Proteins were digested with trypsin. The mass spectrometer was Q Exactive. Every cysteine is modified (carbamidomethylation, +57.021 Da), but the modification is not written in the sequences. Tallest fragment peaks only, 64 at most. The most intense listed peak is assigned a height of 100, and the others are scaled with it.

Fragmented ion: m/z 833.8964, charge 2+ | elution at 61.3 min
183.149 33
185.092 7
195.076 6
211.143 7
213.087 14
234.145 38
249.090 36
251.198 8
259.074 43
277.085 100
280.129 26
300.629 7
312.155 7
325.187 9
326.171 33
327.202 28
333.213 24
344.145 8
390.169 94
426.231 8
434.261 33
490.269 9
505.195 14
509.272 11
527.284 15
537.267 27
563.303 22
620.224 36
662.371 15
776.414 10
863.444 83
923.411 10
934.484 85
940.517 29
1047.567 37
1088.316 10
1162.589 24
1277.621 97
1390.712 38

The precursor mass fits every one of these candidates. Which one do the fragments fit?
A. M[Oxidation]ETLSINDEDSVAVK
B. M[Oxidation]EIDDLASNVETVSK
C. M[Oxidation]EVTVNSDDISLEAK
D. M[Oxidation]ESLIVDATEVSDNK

The answer is B. In terms of matched b and y ions, the counts are 2 for A, 16 for B, 2 for C and 2 for D.

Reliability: almost certain, 99%
Fragment annotation:
213.09  b2-CH4SO+
234.15  y2+
249.09  a2+
259.07  b2-H2O+
277.09  b2+
326.17  b3-CH4SO+
333.21  y3+
344.15  internal-IDD
390.17  b3+
434.26  y4+
505.20  b4+
563.30  y5+
620.22  b5+
662.37  y6+
776.41  y7+
863.44  y8+
934.48  y9+
1047.57  y10+
1162.59  y11+
1277.62  y12+
1390.71  y13+